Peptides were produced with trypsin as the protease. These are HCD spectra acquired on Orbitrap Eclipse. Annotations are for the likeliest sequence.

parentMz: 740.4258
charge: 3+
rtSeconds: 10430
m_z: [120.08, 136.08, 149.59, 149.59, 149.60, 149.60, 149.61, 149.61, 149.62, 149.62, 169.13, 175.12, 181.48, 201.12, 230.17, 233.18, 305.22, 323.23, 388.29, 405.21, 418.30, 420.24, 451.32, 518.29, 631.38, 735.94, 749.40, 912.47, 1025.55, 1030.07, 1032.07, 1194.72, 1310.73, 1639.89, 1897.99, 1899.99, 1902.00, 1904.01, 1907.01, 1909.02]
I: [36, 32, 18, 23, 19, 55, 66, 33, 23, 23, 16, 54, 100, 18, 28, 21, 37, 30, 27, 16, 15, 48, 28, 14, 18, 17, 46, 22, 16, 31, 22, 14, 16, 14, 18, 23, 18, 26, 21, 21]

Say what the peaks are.
175.12: y1; 405.21: y3; 518.29: y4; 631.38: y5; 1194.72: y7; 735.94: y9++; 420.24: b1; 749.40: b4; 912.47: b5; 1025.55: b6; 136.08: Imm-Y; 305.22: intact tag

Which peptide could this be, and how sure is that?
[TMTpro]-DLTDYLMK[TMTpro]ILTER
Reliability: confident, 99%